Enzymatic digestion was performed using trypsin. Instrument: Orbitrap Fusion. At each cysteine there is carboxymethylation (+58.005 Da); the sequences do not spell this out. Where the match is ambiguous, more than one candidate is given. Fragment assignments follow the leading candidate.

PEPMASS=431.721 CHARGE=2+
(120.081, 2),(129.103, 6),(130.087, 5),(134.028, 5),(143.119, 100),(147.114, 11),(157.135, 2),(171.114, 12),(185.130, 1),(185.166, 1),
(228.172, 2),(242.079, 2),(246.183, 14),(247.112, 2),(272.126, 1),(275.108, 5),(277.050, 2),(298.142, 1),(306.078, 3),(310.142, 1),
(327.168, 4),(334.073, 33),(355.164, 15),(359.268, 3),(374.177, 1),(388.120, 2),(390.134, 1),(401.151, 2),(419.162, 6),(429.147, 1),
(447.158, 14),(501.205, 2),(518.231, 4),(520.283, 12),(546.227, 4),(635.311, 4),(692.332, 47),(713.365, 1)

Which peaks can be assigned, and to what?
129.103 -> y1-H2O+; 130.087 -> y1-NH3+; 143.119 -> a2+; 147.114 -> y1+; 171.114 -> b2+; 228.172 -> y2-H2O+; 246.183 -> y2+; 247.112 -> internal-CL-CO; 275.108 -> internal-CL; 277.050 -> internal-DC; 334.073 -> internal-GDC; 359.268 -> y3+; 374.177 -> internal-CLV; 390.134 -> internal-DCL; 447.158 -> internal-LGDC; 520.283 -> y4+; 635.311 -> y5+; 692.332 -> y6+

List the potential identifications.
GLGDCLVK
Match confidence: very strong

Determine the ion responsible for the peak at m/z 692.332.
That peak, m/z 692.332, is y6+: the last 6 residues (GDCLVK), charge 1+.

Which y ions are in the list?
y1, y2, y3, y4, y5 and y6.

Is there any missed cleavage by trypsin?
Missed sites: 0.